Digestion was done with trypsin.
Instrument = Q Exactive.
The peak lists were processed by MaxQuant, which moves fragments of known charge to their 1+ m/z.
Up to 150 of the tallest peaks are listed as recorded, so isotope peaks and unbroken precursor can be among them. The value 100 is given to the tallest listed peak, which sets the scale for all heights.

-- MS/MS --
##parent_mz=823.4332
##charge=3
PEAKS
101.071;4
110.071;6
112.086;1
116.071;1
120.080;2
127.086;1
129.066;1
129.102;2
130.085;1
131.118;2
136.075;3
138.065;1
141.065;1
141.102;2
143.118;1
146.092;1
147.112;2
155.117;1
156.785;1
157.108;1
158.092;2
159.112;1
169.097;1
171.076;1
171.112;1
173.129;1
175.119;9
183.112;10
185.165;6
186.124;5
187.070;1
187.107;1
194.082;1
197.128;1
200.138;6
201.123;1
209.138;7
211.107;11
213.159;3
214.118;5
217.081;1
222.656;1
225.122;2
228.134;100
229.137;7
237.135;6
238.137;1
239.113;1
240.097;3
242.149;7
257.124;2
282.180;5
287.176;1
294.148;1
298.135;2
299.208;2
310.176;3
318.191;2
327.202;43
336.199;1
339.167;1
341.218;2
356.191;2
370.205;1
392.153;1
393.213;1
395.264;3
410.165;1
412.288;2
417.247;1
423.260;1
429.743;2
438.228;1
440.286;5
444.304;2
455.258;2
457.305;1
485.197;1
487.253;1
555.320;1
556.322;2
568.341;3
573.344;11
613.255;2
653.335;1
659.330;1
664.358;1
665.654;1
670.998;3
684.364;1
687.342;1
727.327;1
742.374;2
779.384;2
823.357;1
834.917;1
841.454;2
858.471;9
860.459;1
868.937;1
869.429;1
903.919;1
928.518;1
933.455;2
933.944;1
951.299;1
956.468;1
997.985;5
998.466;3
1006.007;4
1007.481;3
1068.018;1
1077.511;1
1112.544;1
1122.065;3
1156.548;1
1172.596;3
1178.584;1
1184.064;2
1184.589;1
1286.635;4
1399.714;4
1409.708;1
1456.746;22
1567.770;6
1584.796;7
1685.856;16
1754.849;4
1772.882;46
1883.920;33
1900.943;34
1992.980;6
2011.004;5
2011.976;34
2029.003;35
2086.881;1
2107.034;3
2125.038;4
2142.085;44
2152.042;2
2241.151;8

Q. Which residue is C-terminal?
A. Arginine (R)

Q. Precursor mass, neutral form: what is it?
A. (m/z − 1.00728) × 3 = 2467.278 Da.

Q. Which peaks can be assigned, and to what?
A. Q immonium at 101.071 | R-NH3 immonium at 112.086 | int GL-CO at 143.118 | y1-H2O at 157.108 | y1-NH3 at 158.092 | int GL at 171.112 | y1 at 175.119 | int VL-CO at 185.165 | int NV-CO at 186.124 | int AD at 187.070 | a2 at 200.138 | b2-NH3 at 211.107 | int VL at 213.159 | int NV at 214.118 | y3(2+) at 222.656 | b2 at 228.134 | b2 isotope at 229.137 | int LQ at 242.149 | int QQ at 257.124 | y4(2+) at 287.176 | a3 at 299.208 | b3-NH3 at 310.176 | b3 at 327.202 | int VLQ at 341.218 | int GLNA at 356.191 | int LQQ at 370.205 | a4 at 412.288 | b4-NH3 at 423.260 | y7(2+) at 429.743 | b4 at 440.286 | y3 at 444.304 | int NVLQ at 455.258 | y8(2+) at 487.253 | y4-NH3 at 556.322 | b5 at 568.341 | y4 at 573.344 | y15-NH3(2+) at 834.917 | y7-NH3 at 841.454 | y7 at 858.471 | y8-NH3 at 956.468 | y18-H2O(2+) at 1006.007 | y10 at 1172.596 | y11 at 1286.635 | y12 at 1399.714 | y13 at 1456.746 | y14-NH3 at 1567.770 | y14 at 1584.796 | y15 at 1685.856 | y16 at 1772.882 | y17-NH3 at 1883.920 | y17 at 1900.943 | y18-H2O at 2011.004 | y18-NH3 at 2011.976 | y18 at 2029.003 | y19-NH3 at 2125.038 | y19 at 2142.085 | y20 at 2241.151

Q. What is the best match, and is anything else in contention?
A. LNVLQQSTQGLNAQDVADEIRR
How sure: 99%

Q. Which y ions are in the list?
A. y1, y3, y4, y7, y8, y10, y11, y12, y13, y14, y15, y16, y17, y18, y19 and y20.

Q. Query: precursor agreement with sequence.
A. The error is -0.1 ppm relative to the theoretical m/z of 823.4332.

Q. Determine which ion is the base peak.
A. For m/z 228.134, the assignment is b2: the first 2 residues (LN), charge 1+.

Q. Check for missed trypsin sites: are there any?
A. Number missed: 1, directly after R21.